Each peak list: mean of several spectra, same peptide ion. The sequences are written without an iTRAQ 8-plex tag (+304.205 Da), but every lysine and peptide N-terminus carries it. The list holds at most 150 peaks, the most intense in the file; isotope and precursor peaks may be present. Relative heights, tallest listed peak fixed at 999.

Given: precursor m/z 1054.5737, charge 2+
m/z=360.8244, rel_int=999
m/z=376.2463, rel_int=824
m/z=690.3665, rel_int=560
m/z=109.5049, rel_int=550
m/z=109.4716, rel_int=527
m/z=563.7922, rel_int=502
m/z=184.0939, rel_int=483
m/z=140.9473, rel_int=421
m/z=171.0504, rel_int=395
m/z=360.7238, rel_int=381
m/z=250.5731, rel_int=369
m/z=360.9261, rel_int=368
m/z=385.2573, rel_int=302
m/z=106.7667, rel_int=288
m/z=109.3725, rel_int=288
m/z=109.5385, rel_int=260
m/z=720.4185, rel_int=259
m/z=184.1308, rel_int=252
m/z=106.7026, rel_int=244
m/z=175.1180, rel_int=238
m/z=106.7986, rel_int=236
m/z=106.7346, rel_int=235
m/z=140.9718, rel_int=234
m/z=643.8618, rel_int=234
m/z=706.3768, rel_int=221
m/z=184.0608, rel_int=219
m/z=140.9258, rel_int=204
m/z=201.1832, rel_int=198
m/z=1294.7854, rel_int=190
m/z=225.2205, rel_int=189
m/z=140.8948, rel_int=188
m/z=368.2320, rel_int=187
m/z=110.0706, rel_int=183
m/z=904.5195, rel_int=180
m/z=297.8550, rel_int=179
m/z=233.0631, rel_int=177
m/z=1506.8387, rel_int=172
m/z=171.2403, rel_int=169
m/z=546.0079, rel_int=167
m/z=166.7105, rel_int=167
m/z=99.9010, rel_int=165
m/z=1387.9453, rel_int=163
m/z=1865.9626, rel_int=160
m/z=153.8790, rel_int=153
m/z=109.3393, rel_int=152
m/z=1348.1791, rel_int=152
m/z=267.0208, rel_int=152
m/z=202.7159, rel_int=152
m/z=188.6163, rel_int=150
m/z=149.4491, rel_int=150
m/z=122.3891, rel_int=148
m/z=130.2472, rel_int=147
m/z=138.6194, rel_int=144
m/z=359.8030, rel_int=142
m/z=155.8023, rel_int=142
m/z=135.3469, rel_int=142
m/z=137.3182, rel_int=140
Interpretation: AAQDIANSELAPTHPIR, probable
Modifications: only the fixed ones | Chemical formula: C84[13C]7H150N27[15N]O29 | Monoisotopic mass: 2107.1329 Da | Matched intensity: 18% | From protein: 14-3-3-like protein GF14 chi (GRF1, P42643) | Protein positions: 162-178
Matched peaks: 175.1180: y(1) | 385.2573: y(3) | 720.4185: y(6) | 904.5195: y(8) | 376.2463: b(1) | 690.3665: b(4) | 368.2320: y(3)-17 | 110.0706: immonium H

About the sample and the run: The sample comes from Arabidopsis thaliana. MS2 fragmentation method: HCD.